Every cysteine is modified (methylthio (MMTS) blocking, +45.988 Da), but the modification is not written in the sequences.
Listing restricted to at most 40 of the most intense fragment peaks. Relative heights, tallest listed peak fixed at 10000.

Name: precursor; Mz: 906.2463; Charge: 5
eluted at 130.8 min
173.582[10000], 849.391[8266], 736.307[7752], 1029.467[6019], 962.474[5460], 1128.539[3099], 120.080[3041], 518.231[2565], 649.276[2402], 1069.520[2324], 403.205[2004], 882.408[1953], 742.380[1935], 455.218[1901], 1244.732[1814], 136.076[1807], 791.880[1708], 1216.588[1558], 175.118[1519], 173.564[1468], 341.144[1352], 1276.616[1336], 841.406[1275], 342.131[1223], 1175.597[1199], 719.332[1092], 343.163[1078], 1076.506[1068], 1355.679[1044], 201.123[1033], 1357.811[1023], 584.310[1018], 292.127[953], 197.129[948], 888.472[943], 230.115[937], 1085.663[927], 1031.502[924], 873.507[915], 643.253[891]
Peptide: LDNLQQEIDFLTALYQAELSQMQTQISETNVILSMDNNR [0.90]
PTMs: none
Elemental formula: C193H312N52O69S2
Monoisotopic mass: 4526.1945 Da
Error: +0.1 ppm
Bonds covered: 13 of 38
Protein match: Keratin, type II cytoskeletal 1 (KRT1, P04264)
Protein positions: 305-343
Order not fixed by the main ion series: L1-N3, L4-Q5, Q6-E7, I8-D9, L11-T29, N30-V31
Ion assignments: 849.39 = y7, 736.31 = y6, 962.47 = y8, 120.08 = Imm-F, 518.23 = y4, 649.28 = y5, 1069.52 = b9, 403.21 = y3, 136.08 = Imm-Y, 1216.59 = b10, 175.12 = y1, 841.41 = b7, 1175.60 = y10, 343.16 = b3, 201.12 = a2, 584.31 = b5, 230.12 = internal-QT

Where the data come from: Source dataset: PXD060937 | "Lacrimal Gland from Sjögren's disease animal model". The biological source of the sample is Mus musculus. The protease here was trypsin. Run on Orbitrap Fusion ETD, fragmented with HCD.